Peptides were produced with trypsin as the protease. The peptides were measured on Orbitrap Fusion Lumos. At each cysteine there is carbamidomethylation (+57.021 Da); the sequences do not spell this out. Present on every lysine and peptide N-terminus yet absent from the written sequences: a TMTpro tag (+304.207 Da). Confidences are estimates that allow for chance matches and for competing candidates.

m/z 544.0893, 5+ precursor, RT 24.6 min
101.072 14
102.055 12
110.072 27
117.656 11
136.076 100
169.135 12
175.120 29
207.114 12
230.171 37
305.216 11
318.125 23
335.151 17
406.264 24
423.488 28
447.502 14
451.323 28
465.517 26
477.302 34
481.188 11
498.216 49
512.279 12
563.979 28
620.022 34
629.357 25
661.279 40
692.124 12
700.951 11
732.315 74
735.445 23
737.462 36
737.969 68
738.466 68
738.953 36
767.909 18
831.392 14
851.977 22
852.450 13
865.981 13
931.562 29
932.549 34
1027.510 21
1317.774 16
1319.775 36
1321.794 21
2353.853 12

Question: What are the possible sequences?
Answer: {"TAQEHDKRDPVVAYYCR": 0.99}

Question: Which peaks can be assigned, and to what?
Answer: 136.08 Y immonium | 732.32 y_5+ | 498.22 y_3+ | 661.28 y_4+ | 477.30 b_2+ | 175.12 y_1+ | 563.98 b_9+++ | 110.07 H immonium | 629.36 b_11+++ | 406.26 b_1+ | 318.13 y_2-NH3+ | 1027.51 y_8+ | 335.15 y_2+ | 831.39 y_6+ | 101.07 Q immonium | 865.98 y_11++ | 102.06 E immonium | 481.19 y_3-NH3+ | 305.22 cleaved tag

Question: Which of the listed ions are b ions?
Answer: b1, b2, b9 and b11.

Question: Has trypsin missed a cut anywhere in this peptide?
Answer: The peptide has 2, after K7 and R8.

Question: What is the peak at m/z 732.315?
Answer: Ion: y_5+. m/z: 732.315. Corresponds to the last 5 residues (AYYCR), charge 1+.

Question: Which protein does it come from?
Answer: Vacuolar protein sorting-associated protein VTA1 homolog (Vta1, Q9CR26), residues 23 to 39.